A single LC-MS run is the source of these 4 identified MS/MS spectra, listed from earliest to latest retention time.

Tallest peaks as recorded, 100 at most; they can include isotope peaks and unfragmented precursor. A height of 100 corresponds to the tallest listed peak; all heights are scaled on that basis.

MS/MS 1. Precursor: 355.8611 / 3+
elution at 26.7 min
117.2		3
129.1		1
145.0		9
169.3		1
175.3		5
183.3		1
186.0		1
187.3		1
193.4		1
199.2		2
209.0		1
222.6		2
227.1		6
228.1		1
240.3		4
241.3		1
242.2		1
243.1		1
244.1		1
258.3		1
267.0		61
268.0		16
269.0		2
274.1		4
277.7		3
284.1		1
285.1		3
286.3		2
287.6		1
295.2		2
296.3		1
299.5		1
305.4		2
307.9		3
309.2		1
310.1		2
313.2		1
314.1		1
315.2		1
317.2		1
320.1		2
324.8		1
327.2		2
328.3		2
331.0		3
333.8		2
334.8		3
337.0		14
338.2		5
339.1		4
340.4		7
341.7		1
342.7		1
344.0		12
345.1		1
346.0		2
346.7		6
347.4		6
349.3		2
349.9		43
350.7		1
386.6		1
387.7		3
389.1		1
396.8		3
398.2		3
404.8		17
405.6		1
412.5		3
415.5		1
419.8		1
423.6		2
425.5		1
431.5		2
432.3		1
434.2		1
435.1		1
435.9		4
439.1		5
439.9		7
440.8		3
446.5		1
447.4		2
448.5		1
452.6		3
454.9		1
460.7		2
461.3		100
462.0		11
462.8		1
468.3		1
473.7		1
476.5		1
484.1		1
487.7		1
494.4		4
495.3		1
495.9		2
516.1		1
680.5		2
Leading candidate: KGAESYVGVR
Confidence: fairly high, 85%
Observed mass: 1064.561 Da
Peak assignments:
mz,ion
175.3,y1
274.1,y2
349.9,parent-H2O+++

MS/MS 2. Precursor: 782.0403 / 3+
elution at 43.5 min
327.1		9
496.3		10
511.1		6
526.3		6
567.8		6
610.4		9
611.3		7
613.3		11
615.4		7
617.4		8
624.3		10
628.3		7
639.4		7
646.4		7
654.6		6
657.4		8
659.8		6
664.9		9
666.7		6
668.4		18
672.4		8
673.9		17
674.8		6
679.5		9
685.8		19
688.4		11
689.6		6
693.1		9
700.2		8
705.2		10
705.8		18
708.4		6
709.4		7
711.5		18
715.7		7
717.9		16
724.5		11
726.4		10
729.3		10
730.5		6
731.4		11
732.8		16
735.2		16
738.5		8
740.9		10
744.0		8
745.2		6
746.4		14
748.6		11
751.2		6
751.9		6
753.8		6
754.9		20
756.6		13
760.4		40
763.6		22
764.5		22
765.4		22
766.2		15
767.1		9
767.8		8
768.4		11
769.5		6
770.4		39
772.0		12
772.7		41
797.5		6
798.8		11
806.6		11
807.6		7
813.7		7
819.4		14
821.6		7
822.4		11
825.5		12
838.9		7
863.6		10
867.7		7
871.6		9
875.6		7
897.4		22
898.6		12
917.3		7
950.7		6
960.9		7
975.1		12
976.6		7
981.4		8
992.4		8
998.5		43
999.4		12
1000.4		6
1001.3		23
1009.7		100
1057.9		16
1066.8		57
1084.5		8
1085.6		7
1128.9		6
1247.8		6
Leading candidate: VLNPSGAKTDTYVTDNGDGTYR
Confidence: high, 99%
Observed mass: 2343.099 Da
Peak assignments:
mz,ion
327.1,b3
496.3,y4
624.3,b12++
639.4,b7
668.4,y6
673.9,b13++
711.5,y20+++
724.5,b14++
838.9,b16++
867.7,b17++
897.4,y8
960.9,y18++
981.4,y9-NH3
998.5,y9
999.4,y9 iso1
1009.7,y19++
1066.8,y20++
1084.5,b11
1247.8,b12

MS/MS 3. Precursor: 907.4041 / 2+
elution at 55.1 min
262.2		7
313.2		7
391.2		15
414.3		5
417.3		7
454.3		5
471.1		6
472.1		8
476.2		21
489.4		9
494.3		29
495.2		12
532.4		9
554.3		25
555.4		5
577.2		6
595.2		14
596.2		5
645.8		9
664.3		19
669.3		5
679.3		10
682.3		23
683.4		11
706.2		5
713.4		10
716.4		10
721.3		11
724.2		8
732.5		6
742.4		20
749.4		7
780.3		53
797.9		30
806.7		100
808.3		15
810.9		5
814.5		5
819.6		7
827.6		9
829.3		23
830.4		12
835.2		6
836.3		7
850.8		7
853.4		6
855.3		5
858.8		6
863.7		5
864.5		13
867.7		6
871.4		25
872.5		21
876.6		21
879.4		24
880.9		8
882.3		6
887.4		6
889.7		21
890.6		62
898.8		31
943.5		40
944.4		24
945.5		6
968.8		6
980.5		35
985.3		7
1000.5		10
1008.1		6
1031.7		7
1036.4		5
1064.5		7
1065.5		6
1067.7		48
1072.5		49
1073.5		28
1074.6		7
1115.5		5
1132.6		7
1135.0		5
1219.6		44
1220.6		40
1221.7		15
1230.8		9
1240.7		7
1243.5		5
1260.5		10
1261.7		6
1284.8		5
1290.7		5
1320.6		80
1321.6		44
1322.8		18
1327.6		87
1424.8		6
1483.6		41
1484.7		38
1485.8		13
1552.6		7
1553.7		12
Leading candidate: SDKYTFENFQYESR
Confidence: high, 99%
Observed mass: 1812.794 Da
Peak assignments:
mz,ion
262.2,y2
313.2,b3-H2O
391.2,y3
476.2,b4-H2O
494.3,b4
495.2,b4 iso1
554.3,y4
555.4,y4 iso1
577.2,b5-H2O
595.2,b5
596.2,b5 iso1
664.3,y5-H2O
682.3,y5
683.4,y5 iso1
724.2,b6-H2O
742.4,b6
806.7,y12++
829.3,y6
830.4,y6 iso1
853.4,b7-H2O
871.4,b7
898.8,parent-H2O++
943.5,y7
944.4,y7 iso1
985.3,b8
1072.5,y8
1073.5,y8 iso1
1115.5,b9-NH3
1132.6,b9
1219.6,y9
1220.6,y9 iso1
1243.5,b10-NH3
1260.5,b10
1320.6,y10
1321.6,y10 iso1
1483.6,y11
1484.7,y11 iso1
1552.6,b12

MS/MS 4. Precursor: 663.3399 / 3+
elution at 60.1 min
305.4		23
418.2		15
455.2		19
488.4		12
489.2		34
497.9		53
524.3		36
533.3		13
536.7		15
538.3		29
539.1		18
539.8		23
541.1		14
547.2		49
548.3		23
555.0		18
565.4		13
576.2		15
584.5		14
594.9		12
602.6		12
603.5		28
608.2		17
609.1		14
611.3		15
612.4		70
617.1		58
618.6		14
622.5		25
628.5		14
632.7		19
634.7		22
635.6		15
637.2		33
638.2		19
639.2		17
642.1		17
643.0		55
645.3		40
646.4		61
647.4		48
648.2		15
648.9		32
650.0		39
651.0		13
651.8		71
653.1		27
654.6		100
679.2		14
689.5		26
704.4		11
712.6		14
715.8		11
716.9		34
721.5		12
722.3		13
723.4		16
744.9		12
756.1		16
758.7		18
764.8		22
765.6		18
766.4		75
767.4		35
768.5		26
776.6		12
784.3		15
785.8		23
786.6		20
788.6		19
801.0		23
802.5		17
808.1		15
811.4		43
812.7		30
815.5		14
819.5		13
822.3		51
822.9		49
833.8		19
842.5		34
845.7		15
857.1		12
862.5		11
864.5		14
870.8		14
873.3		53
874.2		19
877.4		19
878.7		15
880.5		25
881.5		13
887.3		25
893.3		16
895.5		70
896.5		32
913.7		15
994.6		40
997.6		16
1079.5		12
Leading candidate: VNEHITSVNVESNFITGK
Confidence: high, 99%
Observed mass: 1986.998 Da
Peak assignments:
mz,ion
305.4,y3
418.2,y4
497.9,y9++ or b9++
547.2,b10++
555.0,y10++
565.4,y5
679.2,y6
712.6,b13++
766.4,y7
767.4,y7 iso1
785.8,b14++
842.5,b15++
862.5,b8-H2O
880.5,b8
881.5,b8 iso1
893.3,b16++
895.5,y8
896.5,y8 iso1
994.6,y9 or b9

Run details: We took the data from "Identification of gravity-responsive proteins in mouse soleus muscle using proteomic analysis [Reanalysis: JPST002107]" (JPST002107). Sample species: Mus musculus. Proteomic study of mouse soleus muscle under altered gravity (spaceflight, hypergravity and hindlimb unloading) to find gravity-responsive proteins linked to muscle and bone loss. Muscles from male C57BL/6J mice were analysed against matched controls, and soluble and insoluble protein fractions appear to have been measured separately. The proteins underwent trypsin digestion. Instrument used: LTQ Orbitrap Elite. Fragmentation used: CID. Fragments were measured at unit resolution, so match them within 0.5 m/z.